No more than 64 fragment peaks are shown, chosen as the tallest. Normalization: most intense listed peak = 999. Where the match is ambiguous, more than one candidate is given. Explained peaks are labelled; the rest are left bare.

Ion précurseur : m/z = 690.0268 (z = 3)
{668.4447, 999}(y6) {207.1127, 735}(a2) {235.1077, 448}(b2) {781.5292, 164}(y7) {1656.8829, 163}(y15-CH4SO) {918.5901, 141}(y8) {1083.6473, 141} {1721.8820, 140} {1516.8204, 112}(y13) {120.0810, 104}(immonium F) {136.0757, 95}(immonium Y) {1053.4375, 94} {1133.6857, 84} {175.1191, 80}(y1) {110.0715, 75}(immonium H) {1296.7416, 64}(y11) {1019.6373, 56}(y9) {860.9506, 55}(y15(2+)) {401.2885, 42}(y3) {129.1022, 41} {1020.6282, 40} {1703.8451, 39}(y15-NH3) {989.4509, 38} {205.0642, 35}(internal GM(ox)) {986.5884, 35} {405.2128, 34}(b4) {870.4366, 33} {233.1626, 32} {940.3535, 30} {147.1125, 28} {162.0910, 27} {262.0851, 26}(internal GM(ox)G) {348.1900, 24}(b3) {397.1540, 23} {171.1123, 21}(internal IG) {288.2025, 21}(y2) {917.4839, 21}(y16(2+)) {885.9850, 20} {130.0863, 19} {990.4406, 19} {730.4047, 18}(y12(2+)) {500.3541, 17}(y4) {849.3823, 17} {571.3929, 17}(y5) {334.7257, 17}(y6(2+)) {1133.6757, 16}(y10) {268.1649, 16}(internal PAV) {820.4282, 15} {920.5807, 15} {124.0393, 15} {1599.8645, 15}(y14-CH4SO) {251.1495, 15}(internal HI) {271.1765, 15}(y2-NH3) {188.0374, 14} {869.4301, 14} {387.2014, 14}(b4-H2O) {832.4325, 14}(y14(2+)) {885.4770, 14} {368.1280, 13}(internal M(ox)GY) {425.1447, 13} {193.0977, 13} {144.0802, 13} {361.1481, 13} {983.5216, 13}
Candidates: {"SFIGM(ox)GYYNTHIPAVILR": "99%"}
PTMs: oxidation on M5; Formula: C96H146N24O25S; Share of listed intensity explained: 79%; Cleavages seen: 16 of 17; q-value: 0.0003; Species: Brachypodium distachyon; Measured neutral mass: 2067.059 Da; Stretches of unproven order: S1-F2

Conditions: Sample: Brachypodium distachyon. Recorded for this sample: material: leaf; health: healthy; extract: co-immunoprecipitation eluate, in-gel trypsin digest. Protease for the digest: trypsin. The mass spectrometer used for acquisition was Q Exactive HF. Fragment peaks have been charge-reduced to 1+ wherever their charge could be determined.